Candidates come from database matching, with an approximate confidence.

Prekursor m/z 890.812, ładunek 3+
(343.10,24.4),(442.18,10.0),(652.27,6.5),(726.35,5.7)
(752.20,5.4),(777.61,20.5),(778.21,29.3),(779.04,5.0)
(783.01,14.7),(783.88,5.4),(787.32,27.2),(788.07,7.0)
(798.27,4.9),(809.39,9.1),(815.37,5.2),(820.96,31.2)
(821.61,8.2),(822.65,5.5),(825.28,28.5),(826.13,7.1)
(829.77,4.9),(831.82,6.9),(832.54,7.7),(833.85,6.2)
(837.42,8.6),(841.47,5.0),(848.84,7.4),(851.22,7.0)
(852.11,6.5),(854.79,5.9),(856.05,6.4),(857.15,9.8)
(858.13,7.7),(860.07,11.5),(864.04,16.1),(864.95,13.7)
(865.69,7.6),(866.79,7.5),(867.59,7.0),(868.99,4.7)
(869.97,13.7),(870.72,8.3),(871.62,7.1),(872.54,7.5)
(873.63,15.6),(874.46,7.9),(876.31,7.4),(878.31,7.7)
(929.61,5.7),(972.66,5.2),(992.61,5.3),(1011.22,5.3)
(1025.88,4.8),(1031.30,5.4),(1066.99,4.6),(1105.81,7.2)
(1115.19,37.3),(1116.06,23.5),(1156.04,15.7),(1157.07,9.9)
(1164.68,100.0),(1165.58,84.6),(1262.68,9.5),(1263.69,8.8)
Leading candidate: (+57.02)-SRDIEVLEGMPLFAELSGNLVPVK
How sure: 0.20
Could also be: SRDIEVLEGM(+57.02)PLFAELSGNLVPVK, probability 0.05
Too few site-determining ions to place the modification firmly.
Fragment matches (top candidate): y3 (343.10) | y4 (442.18) | y6-17 (652.27) | y7 (726.35) | b15-18^2+ (864.04) | b16^2+ (929.61) | b20^2+ (1115.19) | b21-17^2+ or b21-18^2+ (1156.04) | b21^2+ (1164.68) | b23^2+ (1262.68)

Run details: Proteins were cut into peptides with trypsin. The peptide ions were fragmented by CID. Low-resolution MS/MS; allow 0.5 m/z on fragment masses.